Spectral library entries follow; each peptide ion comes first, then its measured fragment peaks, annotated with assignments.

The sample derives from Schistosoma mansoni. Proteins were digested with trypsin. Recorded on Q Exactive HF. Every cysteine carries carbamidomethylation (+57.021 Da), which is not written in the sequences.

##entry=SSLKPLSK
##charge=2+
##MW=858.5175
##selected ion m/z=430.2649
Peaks
98.984: 100
102.055: 22
104.053: 16
110.071: 12
112.087: 5
129.066: 10
129.102: 75 (y1-18)
130.086: 17 (y1-17)
147.076: 18 (a2)
147.112: 17 (y1)
158.092: 5
167.055: 5
171.149: 88
172.115: 6
175.071: 6 (b2)
175.118: 23
199.071: 6
199.144: 17
208.953: 23
210.950: 12
214.118: 6
216.098: 23
216.134: 5 (y2-18)
225.098: 5
226.081: 15
227.065: 5
234.144: 15 (y2)
244.093: 32
286.151: 8
343.161: 6
344.976: 13
357.177: 11
359.028: 15
360.027: 52
369.187: 23
386.748: 8 (y7^2+)
396.210: 5
396.257: 6
396.310: 6
396.348: 6
396.386: 5
396.414: 11
396.439: 7
417.245: 8
426.271: 8 (y4-18)
433.265: 20
442.240: 10
444.280: 53 (y4)
515.216: 5
515.257: 20
556.329: 5
572.378: 16 (y5)
612.274: 19
629.298: 81
636.344: 17
685.463: 17 (y6)
703.384: 6
742.383: 76
788.382: 5
827.732: 5
833.426: 5
854.399: 5
871.426: 16
881.406: 9
ID confidence: confident, 99%